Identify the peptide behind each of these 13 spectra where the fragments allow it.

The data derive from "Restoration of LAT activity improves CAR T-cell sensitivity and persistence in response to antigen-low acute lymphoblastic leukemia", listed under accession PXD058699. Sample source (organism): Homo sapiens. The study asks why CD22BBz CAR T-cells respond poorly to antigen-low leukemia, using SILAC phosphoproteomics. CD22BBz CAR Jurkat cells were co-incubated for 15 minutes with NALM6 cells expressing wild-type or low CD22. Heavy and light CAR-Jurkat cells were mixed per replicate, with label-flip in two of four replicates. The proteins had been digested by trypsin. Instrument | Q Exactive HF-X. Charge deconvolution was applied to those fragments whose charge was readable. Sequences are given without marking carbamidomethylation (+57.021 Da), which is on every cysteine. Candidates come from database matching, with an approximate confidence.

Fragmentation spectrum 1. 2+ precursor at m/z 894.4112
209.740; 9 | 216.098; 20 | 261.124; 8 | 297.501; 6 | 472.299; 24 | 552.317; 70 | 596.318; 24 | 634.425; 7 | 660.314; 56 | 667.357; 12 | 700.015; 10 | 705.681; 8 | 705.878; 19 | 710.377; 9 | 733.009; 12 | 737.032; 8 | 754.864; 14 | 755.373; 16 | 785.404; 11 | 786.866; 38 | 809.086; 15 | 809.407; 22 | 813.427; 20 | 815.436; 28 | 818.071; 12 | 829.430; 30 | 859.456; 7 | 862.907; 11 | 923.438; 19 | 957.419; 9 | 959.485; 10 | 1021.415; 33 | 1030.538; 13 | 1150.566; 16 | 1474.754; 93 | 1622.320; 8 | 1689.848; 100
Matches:
#1 TNPPTQKPPS[Phospho]PPM[Oxidation]SGR (confidence 60%)
Labelled peaks:
216.098,b2
552.317,int(PPTQK)
596.318,y6-CH4SO
660.314,y6
754.864,y14-CH4SO++
786.866,y14++
923.438,y9-H3PO4
957.419,y9-CH4SO
1021.415,y9
1030.538,b10-H3PO4
1474.754,y14-H3PO4

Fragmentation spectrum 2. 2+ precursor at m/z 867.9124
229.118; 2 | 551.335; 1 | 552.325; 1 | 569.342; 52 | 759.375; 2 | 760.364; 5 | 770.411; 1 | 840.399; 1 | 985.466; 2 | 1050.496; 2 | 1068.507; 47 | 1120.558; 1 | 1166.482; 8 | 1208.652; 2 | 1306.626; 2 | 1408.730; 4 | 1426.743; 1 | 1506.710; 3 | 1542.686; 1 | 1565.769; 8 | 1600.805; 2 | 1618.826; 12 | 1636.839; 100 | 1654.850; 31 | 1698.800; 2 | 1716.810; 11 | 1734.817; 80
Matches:
#1 VEAEAGGSGART[Phospho]PPLSR (confidence 90%)
Labelled peaks:
229.118,b2
551.335,y5-H2O
569.342,y5
985.466,b11
1068.507,b12-H3PO4
1166.482,b12
1208.652,y13-H3PO4
1306.626,y13
1408.730,y15-H3PO4
1506.710,y15
1542.686,b16-H2O
1734.817,precursor

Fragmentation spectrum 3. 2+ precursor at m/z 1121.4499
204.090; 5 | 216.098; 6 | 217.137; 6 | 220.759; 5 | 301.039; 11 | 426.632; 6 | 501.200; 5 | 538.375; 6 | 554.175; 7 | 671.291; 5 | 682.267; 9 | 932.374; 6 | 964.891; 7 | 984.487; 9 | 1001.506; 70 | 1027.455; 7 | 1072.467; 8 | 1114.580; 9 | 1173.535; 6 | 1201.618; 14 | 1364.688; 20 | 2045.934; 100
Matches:
#1 [Acetyl]-S[Phospho]S[Phospho]DEEKYSLPVVQNDSSR (confidence 60%)
Labelled peaks:
984.487,y9-NH3
1001.506,y9
1072.467,precursor-H3PO4++
1114.580,y10
1201.618,y11
1364.688,y12

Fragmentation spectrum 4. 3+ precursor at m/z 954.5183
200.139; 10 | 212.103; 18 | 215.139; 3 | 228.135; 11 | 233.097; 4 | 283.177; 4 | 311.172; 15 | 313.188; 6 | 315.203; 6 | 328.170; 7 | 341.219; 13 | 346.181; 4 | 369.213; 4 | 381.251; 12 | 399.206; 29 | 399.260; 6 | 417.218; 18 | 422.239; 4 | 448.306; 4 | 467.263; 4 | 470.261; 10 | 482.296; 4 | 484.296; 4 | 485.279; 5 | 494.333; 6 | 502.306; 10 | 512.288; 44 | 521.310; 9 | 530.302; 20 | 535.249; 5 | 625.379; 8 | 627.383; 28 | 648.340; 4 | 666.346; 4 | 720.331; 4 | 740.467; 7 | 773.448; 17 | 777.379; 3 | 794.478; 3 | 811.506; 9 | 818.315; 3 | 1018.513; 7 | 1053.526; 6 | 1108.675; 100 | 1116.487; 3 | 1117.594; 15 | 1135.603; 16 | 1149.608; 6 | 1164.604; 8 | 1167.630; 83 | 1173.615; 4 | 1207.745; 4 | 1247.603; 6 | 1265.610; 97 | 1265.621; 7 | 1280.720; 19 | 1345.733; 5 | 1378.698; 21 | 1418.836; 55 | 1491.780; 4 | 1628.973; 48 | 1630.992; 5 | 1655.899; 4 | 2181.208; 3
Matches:
#1 NLLEIS[Phospho]GPETVPLPNVPSIALPSKPAK (confidence 80%)
#2 NLLEISGPET[Phospho]VPLPNVPSIALPSKPAK (confidence 5%)
These differ only in where the modification sits.
Labelled peaks (first sequence):
200.139,a2
228.135,b2
311.172,int(PNV)
313.188,int(PSK)
315.203,y3
341.219,b3
369.213,int(PSIA)
422.239,int(PLPN)
470.261,b4
482.296,int(PSIAL)
521.310,int(PLPNV)
627.383,y6
740.467,y7
794.478,y8-NH3
811.506,y8
1108.675,y11
1135.603,b11-H3PO4
1207.745,y12
1345.733,b13-H3PO4
1418.836,y14
1628.973,y16
1655.899,b16-H3PO4

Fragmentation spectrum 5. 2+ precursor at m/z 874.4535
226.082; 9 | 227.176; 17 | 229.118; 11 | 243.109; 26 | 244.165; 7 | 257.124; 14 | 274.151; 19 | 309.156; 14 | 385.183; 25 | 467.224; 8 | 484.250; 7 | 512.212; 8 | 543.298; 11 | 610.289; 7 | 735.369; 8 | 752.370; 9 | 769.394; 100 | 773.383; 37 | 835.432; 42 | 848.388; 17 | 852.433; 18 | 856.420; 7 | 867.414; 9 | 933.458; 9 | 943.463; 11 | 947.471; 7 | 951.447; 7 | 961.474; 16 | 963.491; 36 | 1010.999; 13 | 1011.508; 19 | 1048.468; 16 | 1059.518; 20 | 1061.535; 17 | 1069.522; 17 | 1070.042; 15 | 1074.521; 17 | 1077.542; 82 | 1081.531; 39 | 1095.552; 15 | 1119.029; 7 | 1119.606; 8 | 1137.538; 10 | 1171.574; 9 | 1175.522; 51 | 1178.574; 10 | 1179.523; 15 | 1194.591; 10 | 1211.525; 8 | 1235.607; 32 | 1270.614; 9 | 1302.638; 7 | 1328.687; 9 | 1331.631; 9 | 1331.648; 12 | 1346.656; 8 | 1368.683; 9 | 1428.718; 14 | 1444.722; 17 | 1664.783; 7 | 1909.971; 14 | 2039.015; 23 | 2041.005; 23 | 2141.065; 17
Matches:
#1 LLASQGSQGAPLLST[Phospho]PK (confidence 60%)
#2 LLASQGSQGAPLLS[Phospho]TPK (confidence 30%)
These differ only in where the modification sits.
Labelled peaks (first sequence):
227.176,b2
244.165,y2
512.212,y4
752.370,y15-H2O++
835.432,y7
963.491,y9
1074.521,y10-NH3
1178.574,y11
1235.607,y12

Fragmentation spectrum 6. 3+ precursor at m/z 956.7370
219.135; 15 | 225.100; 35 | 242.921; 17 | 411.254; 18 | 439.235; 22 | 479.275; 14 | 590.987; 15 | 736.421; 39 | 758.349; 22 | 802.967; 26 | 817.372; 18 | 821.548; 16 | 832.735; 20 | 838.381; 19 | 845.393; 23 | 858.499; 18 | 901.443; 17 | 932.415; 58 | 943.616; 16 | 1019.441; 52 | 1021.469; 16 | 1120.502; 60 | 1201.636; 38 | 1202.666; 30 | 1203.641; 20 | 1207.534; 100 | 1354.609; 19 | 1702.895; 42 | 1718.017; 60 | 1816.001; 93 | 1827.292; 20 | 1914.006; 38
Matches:
#1 SHT[Phospho]VTTTASSFAENFSTSSSSFAYDR (confidence 20%)
#2 SHTVT[Phospho]TTASSFAENFSTSSSSFAYDR (confidence 15%)
#3 SHTVTTTAS[Phospho]SFAENFSTSSSSFAYDR (confidence 15%)
#4 SHTVTT[Phospho]TASSFAENFSTSSSSFAYDR (confidence 10%)
These differ only in where the modification sits.
Labelled peaks (first sequence):
225.100,b2
758.349,y6
845.393,y7
932.415,y8
1019.441,y9
1120.502,y10
1207.534,y11
1354.609,y12

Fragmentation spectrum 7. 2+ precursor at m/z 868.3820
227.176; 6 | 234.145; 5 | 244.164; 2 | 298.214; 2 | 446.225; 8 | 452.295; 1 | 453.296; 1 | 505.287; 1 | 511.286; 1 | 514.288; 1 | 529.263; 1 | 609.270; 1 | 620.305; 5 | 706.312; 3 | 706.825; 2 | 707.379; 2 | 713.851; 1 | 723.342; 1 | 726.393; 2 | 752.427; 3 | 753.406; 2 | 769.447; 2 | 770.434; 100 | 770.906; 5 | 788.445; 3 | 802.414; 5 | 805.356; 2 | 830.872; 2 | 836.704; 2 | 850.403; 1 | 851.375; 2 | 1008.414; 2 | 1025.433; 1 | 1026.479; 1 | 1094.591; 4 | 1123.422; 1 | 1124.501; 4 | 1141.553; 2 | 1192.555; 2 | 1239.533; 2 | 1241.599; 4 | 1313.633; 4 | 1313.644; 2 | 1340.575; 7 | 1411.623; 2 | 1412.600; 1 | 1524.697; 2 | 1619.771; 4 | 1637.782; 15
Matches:
#1 ILATDVS[Phospho]SKNT[Phospho]PDSK (confidence 50%)
#2 ILATDVSS[Phospho]KNT[Phospho]PDSK (confidence 45%)
These differ only in where the modification sits.
Labelled peaks (first sequence):
227.176,b2
234.145,y2
298.214,b3
446.225,y4
514.288,b5
529.263,y5-H3PO4
706.312,y13-H3PO4++
851.375,y7-H2O
1025.433,y9-H3PO4
1124.501,y10-H3PO4
1192.555,b11-H3PO4
1239.533,y11-H3PO4
1340.575,y12-H3PO4
1411.623,y13-H3PO4
1524.697,y14-H3PO4

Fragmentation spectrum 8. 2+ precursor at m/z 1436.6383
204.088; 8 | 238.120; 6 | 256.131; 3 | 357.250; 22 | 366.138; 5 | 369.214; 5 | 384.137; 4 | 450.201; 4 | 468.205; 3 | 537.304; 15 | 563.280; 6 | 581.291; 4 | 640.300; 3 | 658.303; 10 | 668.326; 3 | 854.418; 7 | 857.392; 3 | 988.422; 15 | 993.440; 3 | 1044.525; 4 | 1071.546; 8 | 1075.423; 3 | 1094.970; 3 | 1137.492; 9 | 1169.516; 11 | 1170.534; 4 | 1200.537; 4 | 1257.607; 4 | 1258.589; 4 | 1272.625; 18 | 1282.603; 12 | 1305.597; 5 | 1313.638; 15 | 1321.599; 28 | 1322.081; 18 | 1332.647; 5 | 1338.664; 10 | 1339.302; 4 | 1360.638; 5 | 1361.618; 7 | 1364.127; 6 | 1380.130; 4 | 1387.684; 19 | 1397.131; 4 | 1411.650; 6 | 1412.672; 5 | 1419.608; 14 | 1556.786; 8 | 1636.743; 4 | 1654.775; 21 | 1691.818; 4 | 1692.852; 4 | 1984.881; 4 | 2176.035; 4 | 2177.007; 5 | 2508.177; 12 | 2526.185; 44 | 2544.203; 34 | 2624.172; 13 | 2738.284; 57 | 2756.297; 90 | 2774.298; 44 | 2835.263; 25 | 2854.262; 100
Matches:
#1 ETPGTLSSDTNDSGVELGEESRSS[Phospho]PLK (confidence 55%)
#2 ETPGTLSSDTNDSGVELGEESRS[Phospho]SPLK (confidence 20%)
#3 ETPGTLSSDTNDSGVELGEES[Phospho]RSSPLK (confidence 15%)
These differ only in where the modification sits.
Labelled peaks (first sequence):
238.120,int(TPG-H2O)
256.131,int(TPG)
357.250,y3
369.214,int(PGTL)
468.205,b5-H2O
581.291,b6-H2O
668.326,b7-H2O
854.418,y7
1071.546,y10-H3PO4
1137.492,y21++
1169.516,y10
1272.625,y25-H3PO4++
1282.603,y11
1321.599,y25++
1411.650,y12
1556.786,y15-H3PO4
1636.743,y15-H2O
1654.775,y15
1984.881,y18
2176.035,y21-H3PO4
2544.203,y25-H3PO4
2624.172,y25-H2O

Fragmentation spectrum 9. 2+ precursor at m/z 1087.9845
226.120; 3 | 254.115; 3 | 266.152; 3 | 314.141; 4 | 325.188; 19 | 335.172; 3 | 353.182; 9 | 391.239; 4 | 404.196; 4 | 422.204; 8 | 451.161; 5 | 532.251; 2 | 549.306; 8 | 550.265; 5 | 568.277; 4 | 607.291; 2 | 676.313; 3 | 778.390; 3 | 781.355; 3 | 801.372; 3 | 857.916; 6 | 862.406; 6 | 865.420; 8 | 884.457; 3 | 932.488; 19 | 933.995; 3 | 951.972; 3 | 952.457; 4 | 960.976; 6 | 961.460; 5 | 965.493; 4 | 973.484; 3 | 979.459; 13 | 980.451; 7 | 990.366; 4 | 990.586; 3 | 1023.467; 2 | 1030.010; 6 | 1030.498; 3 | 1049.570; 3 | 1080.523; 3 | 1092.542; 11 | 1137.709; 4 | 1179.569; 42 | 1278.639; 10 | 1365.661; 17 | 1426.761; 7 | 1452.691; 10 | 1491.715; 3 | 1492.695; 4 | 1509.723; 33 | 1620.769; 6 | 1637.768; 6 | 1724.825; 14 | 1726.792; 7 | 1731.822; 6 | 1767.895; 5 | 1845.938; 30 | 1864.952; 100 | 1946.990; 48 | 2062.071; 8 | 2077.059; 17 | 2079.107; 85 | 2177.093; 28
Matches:
#1 SS[Phospho]PVSQGSSVSLNSNDSAMLK (confidence 70%)
#2 S[Phospho]SPVSQGSSVSLNSNDSAMLK (confidence 30%)
These differ only in where the modification sits.
Labelled peaks (first sequence):
254.115,b3-H3PO4
353.182,b4-H3PO4
391.239,y3
451.161,b4
549.306,y5
568.277,b6-H3PO4
778.390,y7
865.420,y8
951.972,y19-H2O++
952.457,y19-NH3++
960.976,y19++
979.459,y9
1092.542,y10
1179.569,y11
1278.639,y12
1365.661,y13
1452.691,y14
1491.715,y15-H2O
1492.695,y15-NH3
1509.723,y15
1620.769,y16-NH3
1637.768,y16
1724.825,y17

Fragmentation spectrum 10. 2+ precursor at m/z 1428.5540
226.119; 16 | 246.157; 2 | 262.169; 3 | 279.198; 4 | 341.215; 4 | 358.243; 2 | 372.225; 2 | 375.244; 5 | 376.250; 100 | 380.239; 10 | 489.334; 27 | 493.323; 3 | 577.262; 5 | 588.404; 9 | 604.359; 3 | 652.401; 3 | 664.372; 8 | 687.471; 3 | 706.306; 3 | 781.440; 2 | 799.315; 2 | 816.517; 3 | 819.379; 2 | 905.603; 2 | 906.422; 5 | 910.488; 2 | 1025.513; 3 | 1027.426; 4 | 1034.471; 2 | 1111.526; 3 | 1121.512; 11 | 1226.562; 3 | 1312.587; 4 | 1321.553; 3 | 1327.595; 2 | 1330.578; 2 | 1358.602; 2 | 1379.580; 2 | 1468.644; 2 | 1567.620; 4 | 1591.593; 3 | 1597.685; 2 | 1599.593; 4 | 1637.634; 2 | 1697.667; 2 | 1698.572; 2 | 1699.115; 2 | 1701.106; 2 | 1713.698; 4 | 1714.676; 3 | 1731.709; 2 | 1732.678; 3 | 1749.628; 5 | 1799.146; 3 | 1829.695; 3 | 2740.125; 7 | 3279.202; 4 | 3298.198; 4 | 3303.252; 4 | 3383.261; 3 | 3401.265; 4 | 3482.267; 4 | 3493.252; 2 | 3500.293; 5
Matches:
#1 YYEDLDEVS[Phospho]STSS[Phospho]VSQSLESEDAR (confidence 15%)
#2 YYEDLDEVSS[Phospho]TSS[Phospho]VSQSLESEDAR (confidence 15%)
#3 YYEDLDEVSSTS[Phospho]S[Phospho]VSQSLESEDAR (confidence 15%)
#4 YYEDLDEVS[Phospho]STS[Phospho]SVSQSLESEDAR (confidence 10%)
These differ only in where the modification sits.
Labelled peaks (first sequence):
246.157,y2
577.262,y5
706.306,y6
799.315,b6
819.379,y7
906.422,y8
1027.426,b8
1034.471,y9
1121.512,y10
1379.580,precursor-H3PO4++
1637.634,b14-H3PO4
1731.709,y16-H3PO4
1829.695,y16

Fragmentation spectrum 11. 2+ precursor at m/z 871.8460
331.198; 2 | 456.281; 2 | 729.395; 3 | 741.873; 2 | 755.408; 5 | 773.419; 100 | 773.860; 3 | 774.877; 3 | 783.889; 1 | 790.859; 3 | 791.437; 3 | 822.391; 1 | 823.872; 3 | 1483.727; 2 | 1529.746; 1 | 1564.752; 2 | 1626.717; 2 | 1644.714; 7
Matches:
#1 FM[Oxidation]EQSRS[Phospho]PSVS[Phospho]PSK (confidence 30%)
#2 FM[Oxidation]EQS[Phospho]RSPSVS[Phospho]PSK (confidence 10%)
#3 FM[Oxidation]EQSRS[Phospho]PS[Phospho]VSPSK (confidence 5%)
#4 FM[Oxidation]EQS[Phospho]RS[Phospho]PSVSPSK (confidence 5%)
These differ only in where the modification sits.
Labelled peaks (first sequence):
331.198,y3

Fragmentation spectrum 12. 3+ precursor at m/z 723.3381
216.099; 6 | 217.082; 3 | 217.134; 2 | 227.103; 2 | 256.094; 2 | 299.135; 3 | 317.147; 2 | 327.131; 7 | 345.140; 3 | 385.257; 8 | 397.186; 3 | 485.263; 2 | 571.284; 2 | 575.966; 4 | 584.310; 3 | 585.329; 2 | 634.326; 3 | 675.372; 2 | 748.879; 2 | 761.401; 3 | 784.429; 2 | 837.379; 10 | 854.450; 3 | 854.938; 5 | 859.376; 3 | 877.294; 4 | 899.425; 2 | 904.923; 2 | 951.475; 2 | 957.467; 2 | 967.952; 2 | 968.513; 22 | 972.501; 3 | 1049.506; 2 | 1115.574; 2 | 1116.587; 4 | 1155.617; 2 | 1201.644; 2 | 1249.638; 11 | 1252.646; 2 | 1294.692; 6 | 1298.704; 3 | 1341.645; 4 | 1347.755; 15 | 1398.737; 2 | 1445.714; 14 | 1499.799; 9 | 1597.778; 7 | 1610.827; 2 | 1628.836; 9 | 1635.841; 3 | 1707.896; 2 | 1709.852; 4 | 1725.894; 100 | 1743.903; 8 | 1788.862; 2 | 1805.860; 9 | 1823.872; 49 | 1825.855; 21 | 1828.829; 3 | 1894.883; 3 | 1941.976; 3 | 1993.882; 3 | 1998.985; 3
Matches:
#1 AGSEPETSRPSPLGSYS[Phospho]PIR (confidence 80%)
#2 AGSEPETSRPSPLGS[Phospho]YSPIR (confidence 15%)
These differ only in where the modification sits.
Labelled peaks (first sequence):
216.099,b3
217.082,int(SE)
227.103,int(EP)
317.147,a4
327.131,b4-H2O
345.140,b4
385.257,y3
571.284,int(PETSR)
748.879,y13++
761.401,y7-H3PO4
859.376,y7
967.952,y17-H2O++
1155.617,y11-H3PO4
1398.737,y13-H3PO4
1499.799,y14-H3PO4
1597.778,y14
1628.836,y15-H3PO4
1725.894,y16-H3PO4
1805.860,y16-H2O
1823.872,y16
1941.976,y18-H3PO4
1993.882,b19
1998.985,y19-H3PO4

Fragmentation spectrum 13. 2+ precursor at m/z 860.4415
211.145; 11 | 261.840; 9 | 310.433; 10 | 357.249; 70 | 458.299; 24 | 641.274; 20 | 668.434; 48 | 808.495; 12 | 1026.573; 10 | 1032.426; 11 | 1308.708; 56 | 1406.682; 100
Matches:
#1 ISLPGQM[Oxidation]AGT[Phospho]PITPLK (confidence 90%)
Labelled peaks:
211.145,int(LP)
357.249,y3
458.299,y4
668.434,y6
808.495,y8-H3PO4
1026.573,y10-H3PO4
1308.708,y13-H3PO4
1406.682,y13